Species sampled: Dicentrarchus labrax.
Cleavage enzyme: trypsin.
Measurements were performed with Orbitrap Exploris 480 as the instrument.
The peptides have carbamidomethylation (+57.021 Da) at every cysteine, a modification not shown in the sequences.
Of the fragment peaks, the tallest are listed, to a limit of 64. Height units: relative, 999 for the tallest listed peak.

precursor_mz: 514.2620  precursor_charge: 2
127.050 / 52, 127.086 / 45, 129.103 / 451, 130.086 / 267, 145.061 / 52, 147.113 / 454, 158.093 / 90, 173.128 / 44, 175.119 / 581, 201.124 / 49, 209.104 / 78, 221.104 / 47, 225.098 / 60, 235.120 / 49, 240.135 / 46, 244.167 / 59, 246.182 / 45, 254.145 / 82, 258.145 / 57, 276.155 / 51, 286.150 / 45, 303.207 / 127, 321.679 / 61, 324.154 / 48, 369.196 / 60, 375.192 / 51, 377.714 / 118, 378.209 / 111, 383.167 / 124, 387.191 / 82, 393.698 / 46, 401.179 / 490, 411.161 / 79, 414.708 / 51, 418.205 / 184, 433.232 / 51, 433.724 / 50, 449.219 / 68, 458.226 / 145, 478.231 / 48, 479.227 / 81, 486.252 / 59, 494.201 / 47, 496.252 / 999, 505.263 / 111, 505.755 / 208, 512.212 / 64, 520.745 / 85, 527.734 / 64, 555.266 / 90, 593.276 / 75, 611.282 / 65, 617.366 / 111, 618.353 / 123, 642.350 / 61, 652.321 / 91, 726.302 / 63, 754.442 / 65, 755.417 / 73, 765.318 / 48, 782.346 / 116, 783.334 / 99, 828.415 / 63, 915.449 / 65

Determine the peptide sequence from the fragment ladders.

The precursor m/z of 514.2620 at charge 2+ translates to a neutral mass of 1026.509 Da.

Reading the y ions from the C-terminus, with water plus a proton (19.018) as the start:
y1 147.113: +128.095 = K
y2 246.182: +99.069 = V
y3 303.207: +57.025 = G
y? 617.366: +314.159 = a gap consistent with K + W
The whole peptide (MH+) lies 410.15 above the last y ion, matching a gap, not read here

b ions: N-terminus first, starting mass one proton (1.007):
b2 145.061: +144.054 = a gap consistent with G + S
b4 411.161: +266.100 = a gap consistent with E + H
b5 512.212: +101.051 = T
b6 611.282: +99.070 = V
b8 782.346: +171.064 = a gap consistent with G + N
From: last b ion; to: whole peptide (MH+ - H2O); difference: 227.16 = a gap consistent with K + V

From b 611.282, y 303.207 and the neutral mass: 114.03 = N

Sequence with mass gaps: <144.054><266.100>TVNGVK.

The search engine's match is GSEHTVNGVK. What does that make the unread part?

GS accounts for the 144.054 gap (calc. 144.053).
EH accounts for the 266.100 gap (calc. 266.102).
Its calculated mass is 1026.509 Da, and the precursor gives 1026.509.

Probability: 0.99
Ion assignments: y1 +K = 147.113 | y2 +V = 246.182 | y3 +G = 303.207 | y6 +TVN = 617.366 | y7^2 +H = 377.714 | b2 +GS = 145.061 | b4 +EH = 411.161 | b5 +T = 512.212 | b6 +V = 611.282 | b8 +NG = 782.346 | y1-H2O = 129.103 | y1-NH3 = 130.086 | y8-H2O^2 = 433.232 | y8-NH3^2 = 433.724 | b2-H2O = 127.050 | b5-H2O = 494.201 | b6-H2O = 593.276 | b8-NH3 = 765.318 | b8-NH3^2 = 383.167 | p-H2O^2 = 505.263 | p-NH3^2 = 505.755